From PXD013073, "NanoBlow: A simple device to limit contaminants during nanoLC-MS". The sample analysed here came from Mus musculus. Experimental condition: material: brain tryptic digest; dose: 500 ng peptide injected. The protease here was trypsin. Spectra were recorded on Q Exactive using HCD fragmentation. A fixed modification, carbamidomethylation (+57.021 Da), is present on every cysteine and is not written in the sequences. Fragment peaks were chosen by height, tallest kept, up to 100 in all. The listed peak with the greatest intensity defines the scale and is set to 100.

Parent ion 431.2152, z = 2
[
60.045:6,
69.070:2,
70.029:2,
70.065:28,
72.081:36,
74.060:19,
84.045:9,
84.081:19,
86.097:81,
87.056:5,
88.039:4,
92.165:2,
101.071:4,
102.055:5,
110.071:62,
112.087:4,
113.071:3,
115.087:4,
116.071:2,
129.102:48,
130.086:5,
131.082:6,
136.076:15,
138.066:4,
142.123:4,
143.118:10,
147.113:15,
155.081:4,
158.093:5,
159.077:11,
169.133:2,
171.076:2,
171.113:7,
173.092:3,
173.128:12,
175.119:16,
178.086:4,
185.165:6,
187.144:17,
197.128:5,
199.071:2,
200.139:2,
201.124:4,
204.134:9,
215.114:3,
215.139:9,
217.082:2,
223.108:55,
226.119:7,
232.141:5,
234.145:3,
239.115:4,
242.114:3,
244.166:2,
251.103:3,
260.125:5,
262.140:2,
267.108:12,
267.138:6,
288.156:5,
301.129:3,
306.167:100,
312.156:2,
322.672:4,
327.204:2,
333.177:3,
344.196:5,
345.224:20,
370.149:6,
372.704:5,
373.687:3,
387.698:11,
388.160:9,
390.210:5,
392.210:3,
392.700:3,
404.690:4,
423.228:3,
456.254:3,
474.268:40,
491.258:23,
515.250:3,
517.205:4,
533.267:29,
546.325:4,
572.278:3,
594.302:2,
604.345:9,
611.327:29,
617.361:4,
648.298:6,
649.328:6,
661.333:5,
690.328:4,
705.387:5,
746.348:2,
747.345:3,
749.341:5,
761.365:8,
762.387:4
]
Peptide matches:
1. SYHEIGR | near certain
Modified residues: none; Elemental formula: C37H56N12O12; Calculated mass: 860.4141 Da; Mass error: +2.1 ppm; Share of listed intensity explained: 51%; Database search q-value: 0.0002; Taxon: Mus musculus; Measured neutral mass: 860.416 Da; Order not fixed by the main ion series: none
Peak identities: y1 175.12, y2 232.14, y3 345.22, y4 474.27, y5 611.33, y5++ 306.17, y6++ 387.70, b2 251.10, b3 388.16, b4 517.21, y1-NH3 158.09, y2-NH3 215.11, y4-H2O 456.25, y5-NH3 594.30, b3-H2O 370.15, a1 60.05, a2 223.11, internal IG-CO 143.12, internal IG 171.11, internal HE-CO 239.12, internal HE 267.11, internal YH 301.13, imm(E-H2O) 84.05, imm(L/I) 86.10, imm(E) 102.06, imm(H) 110.07, imm(R-NH3) 112.09, imm(Y) 136.08